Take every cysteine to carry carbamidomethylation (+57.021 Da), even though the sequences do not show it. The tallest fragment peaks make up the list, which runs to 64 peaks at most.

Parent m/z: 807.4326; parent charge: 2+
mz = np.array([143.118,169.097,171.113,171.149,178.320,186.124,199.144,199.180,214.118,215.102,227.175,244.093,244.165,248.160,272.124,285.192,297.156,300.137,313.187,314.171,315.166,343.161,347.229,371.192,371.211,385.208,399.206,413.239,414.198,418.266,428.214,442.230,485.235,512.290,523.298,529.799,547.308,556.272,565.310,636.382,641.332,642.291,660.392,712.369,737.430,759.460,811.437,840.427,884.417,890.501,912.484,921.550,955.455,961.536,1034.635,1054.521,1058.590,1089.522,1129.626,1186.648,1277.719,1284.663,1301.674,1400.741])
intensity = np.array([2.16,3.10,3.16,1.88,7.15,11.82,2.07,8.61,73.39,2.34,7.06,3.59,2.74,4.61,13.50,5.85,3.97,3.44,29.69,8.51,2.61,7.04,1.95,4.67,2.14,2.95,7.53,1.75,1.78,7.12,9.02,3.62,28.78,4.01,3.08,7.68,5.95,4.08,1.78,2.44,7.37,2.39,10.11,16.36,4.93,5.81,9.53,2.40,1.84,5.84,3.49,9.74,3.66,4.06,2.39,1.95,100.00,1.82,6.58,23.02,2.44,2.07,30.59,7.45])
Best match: (carb)-AVVDGAPAMVLEAVTK, probability 90%
Molecular formula: C70H120N18O23S
Calculated monoisotopic mass: 1612.8494 Da
Intensity explained: 81%
Backbone bonds with an ion: 13 of 15
Order taken from the database: A1-V2, T15-K16
Peak assignments: 248.16 y2; 347.23 y3; 418.27 y4; 547.31 y5; 660.39 y6; 759.46 y7; 890.50 y8; 961.54 y9; 1058.59 y10; 529.80 y10(2+); 1129.63 y11; 1186.65 y12; 1301.67 y13; 1400.74 y14; 214.12 b2; 313.19 b3; 428.21 b4; 485.24 b5; 556.27 b6; 186.12 a2; 285.19 a3; 143.12 int. AV-CO; 169.10 int. AP; 171.11 int. AV; 171.15 int. VV-CO; 199.14 int. VV; 215.10 int. VD; 244.09 int. DGA; 272.12 int. VDG; 297.16 int. GAPA; 300.14 int. PAM; 314.17 int. VVD; 343.16 int. VDGA; 371.19 int. VVDG; 399.21 int. PAMV; 413.24 int. VLEA; 512.29 int. PAMVL; 641.33 int. PAMVLE

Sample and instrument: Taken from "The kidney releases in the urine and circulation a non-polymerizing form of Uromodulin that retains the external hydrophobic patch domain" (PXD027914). Conditions of this sample: organism: Homo sapiens; method: Orbitrap Fusion Lumos, trypsin digest, EThcD. The digestion used trypsin. Fragmentation was done with HCD.